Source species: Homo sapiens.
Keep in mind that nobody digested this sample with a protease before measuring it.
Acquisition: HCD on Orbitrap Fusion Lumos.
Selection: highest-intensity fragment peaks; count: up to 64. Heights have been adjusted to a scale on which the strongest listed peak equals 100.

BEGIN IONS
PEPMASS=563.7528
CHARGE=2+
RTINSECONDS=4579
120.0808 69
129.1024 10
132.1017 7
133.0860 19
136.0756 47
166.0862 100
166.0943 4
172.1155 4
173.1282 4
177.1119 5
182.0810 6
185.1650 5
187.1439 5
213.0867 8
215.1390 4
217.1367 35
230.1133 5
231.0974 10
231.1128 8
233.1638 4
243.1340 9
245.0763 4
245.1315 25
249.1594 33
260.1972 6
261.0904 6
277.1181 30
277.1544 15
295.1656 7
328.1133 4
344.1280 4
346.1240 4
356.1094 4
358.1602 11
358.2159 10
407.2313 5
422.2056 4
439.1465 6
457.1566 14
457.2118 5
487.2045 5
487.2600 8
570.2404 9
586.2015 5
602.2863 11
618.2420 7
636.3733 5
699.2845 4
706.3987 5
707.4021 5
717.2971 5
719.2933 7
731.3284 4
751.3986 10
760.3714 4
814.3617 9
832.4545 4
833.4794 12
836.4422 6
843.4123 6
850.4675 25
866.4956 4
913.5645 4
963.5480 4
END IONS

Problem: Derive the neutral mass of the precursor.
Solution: Multiplying (m/z − 1.00728) by 2 gives a neutral mass of 1125.491 Da.

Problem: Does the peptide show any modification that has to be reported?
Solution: No.

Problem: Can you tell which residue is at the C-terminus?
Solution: Phenylalanine [F].

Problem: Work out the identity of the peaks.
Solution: {"166.0862": "y1 +F", "245.1315": "b2 +MI", "358.2159": "b3 +I", "487.2600": "b4 +E", "602.2863": "b5 +D", "731.3284": "b6 +E", "277.1181": "y2-H2O", "814.3617": "b7-H2O", "217.1367": "a2", "213.0867": "int ET-H2O", "215.1390": "int IE-CO", "231.0974": "int ET", "243.1340": "int IE", "245.0763": "int ED", "328.1133": "int DET-H2O", "346.1240": "int DET", "358.1602": "int IED", "487.2045": "int IEDE", "120.0808": "imm(F)"}

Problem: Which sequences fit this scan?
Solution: MIIEDETEF
How sure: high, 99%

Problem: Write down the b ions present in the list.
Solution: b2, b3, b4, b5 and b6.